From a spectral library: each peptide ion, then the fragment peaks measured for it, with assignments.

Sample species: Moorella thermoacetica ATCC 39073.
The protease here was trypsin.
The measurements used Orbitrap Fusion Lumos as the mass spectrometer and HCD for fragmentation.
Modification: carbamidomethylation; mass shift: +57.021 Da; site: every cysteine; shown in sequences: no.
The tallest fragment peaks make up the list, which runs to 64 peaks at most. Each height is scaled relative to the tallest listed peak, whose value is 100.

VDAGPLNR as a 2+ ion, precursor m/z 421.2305
127.087 2 GP-28 internal
129.102 6
141.102 3
143.118 8
147.113 7
155.082 3 GP internal
157.134 2
158.093 2 y1-17
159.077 4 DA-28 internal
169.097 27
169.133 2
171.113 3
172.116 32
175.119 16 y1
178.241 4
183.150 4 PL-28 internal
185.128 3
187.072 4 DA internal
187.108 29 a2
199.108 2
211.144 2 PL internal
215.103 45 b2
217.137 91
226.119 2 AGP internal
226.155 14
244.092 2 DAG internal
244.166 100
245.132 12
250.153 16 y4^2
252.135 2
272.135 6 y2-17
278.663 3 y5^2
284.124 7
285.157 2
286.138 2 b3
289.163 7 y2
297.157 2
300.156 4
311.208 3
315.202 6
316.170 3
325.187 2 PLN internal
355.162 4
373.219 2
402.246 9 y3
412.256 93
444.257 3
468.244 4
482.274 7 y4-17
499.299 36 y4
522.268 2
527.283 4
539.293 5 y5-17
556.321 48 y5
571.322 4
598.320 28
610.330 5 y6-17
627.358 96 y6
672.368 2
711.404 23
724.373 6 y7-18
725.365 5 y7-17
728.406 2
742.385 66 y7
Estimated confidence: firm

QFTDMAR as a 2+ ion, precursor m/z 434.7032
120.081 17 Imm-F
129.103 5
130.087 3
136.076 3
147.113 6
157.134 6
158.093 11 y1-17
171.077 3
175.119 33 y1
178.252 3
183.113 2
186.091 7
187.144 10
189.087 3 TD-28 internal
201.124 4
203.118 5
217.082 8 TD internal
229.132 7 y2-17
230.129 47
231.113 50
242.150 3
246.156 26 y2
248.139 14 a2
258.124 13 b2-18
259.108 10 b2-17
261.200 3
276.133 2 b2
314.148 3
342.150 4
348.121 2 TDM internal
359.173 4 b3-18
360.163 8
377.197 75 y3
378.716 10
385.189 4
387.180 2
404.195 11
408.181 3
411.166 5
416.692 14
425.207 4
425.698 60 prec-18^2
429.179 2
457.174 8
474.201 15 b4-18
475.191 7
492.224 57 y4
498.304 8
529.300 6
549.246 5
575.260 7 y5-18
576.247 3 y5-17
593.272 100 y5
603.257 4
605.238 4 b5-18
611.389 3
618.288 3
628.367 4
653.334 6
659.373 4
682.413 3
683.405 8
740.340 19 y6
756.427 5
Estimated confidence: firm